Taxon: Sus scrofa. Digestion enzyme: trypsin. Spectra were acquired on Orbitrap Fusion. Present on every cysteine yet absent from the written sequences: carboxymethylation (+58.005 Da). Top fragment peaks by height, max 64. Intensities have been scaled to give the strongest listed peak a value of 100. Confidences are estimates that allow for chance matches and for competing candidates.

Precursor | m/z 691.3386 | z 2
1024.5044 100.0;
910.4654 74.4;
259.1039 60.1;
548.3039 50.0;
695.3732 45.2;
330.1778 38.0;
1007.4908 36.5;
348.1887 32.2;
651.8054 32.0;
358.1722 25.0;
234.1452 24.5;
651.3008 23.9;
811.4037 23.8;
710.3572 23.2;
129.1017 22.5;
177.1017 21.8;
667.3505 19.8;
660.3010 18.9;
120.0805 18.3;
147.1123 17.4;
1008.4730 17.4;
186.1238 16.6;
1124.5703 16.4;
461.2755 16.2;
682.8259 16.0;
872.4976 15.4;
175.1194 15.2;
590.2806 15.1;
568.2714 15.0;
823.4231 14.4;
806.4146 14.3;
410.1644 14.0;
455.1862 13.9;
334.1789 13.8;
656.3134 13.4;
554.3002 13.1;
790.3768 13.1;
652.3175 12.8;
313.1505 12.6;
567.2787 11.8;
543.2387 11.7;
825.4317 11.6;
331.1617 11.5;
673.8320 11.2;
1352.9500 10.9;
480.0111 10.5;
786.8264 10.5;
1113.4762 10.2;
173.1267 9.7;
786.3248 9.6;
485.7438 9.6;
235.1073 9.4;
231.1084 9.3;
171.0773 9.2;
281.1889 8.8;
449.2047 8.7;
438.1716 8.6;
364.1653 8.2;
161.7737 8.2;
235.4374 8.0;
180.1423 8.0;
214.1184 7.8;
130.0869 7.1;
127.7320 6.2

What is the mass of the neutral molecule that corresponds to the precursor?
Taking the proton mass 1.00728 off the m/z and then multiplying by 2 gives 1380.663 Da.

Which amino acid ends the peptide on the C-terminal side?
Lysine (K).

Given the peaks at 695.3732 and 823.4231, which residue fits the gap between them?
Gap of 128.0499 observed, consistent with residue mass 128.0586 for glutamine (Q).

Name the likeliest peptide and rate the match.
SGNVNSQFSLNSK - high, 99%

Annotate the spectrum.
Imm-F 120.0805, y1-18 129.1017, y1-17 130.0869, y1 147.1123, internal NV-28 186.1238, internal NV 214.1184, a3 231.1084, y2 234.1452, internal FS 235.1073, b3 259.1039, y3-18 330.1778, y3-17 331.1617, y3 348.1887, b4 358.1722, b5-17 455.1862, y4 461.2755, y5 548.3039, precursor-17(2+) 682.8259, y6 695.3732, y7-17 806.4146, y7 823.4231, y8 910.4654, y9-17 1007.4908, y9 1024.5044

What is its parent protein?
Myosin light chain kinase 2, skeletal/cardiac muscle (MYLK2, A0A5G2QNQ1), residues 296 to 308; it is shared, with other genes numbering 11.

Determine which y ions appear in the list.
y1, y2, y3, y4, y5, y6, y7, y8 and y9.

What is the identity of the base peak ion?
The ion y9 accounts for m/z 1024.5044: the last 9 residues (NSQFSLNSK), charge 1+.

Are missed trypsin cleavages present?
No, none.